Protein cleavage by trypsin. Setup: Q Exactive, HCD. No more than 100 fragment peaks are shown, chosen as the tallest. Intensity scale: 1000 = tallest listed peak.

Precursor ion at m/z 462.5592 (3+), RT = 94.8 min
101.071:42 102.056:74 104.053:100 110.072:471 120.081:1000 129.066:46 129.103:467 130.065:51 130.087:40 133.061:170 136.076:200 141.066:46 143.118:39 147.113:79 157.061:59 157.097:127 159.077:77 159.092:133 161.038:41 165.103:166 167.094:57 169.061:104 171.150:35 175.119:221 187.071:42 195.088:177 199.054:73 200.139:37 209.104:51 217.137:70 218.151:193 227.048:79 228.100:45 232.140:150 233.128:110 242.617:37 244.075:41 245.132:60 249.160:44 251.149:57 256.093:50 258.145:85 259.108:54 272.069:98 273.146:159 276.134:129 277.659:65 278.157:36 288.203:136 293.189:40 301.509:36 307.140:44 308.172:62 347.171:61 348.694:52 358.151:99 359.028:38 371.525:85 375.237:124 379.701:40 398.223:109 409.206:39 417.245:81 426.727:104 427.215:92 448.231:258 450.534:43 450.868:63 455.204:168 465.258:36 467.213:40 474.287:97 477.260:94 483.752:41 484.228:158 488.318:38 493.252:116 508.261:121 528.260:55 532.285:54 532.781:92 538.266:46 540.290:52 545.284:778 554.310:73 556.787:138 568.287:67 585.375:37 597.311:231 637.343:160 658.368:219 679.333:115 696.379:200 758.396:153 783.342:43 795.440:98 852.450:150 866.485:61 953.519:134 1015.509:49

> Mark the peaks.
545.284 (y4), 110.072 (immonium H), 448.231 (y3), 175.119 (y1), 658.368 (y5), 136.076 (immonium Y), 455.204 (internal-PYGH), 273.146 (y4 2+), 852.450 (y7), 556.787 (y9 2+), 159.092 (immonium W), 508.261 (y8 2+), 169.061 (b2-H2O), 426.727 (y7 2+), 358.151 (internal-YGH), 371.525 (y9 3+), 159.077 (a2), 102.056 (a1), 568.287 (internal-PYGHL), 308.172 (internal-GHL), 528.260 (y4-NH3), 256.093 (b3-H2O), 1015.509 (y8), 187.071 (b2)

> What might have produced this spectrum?
EGSPYGHLPSWR (0.99)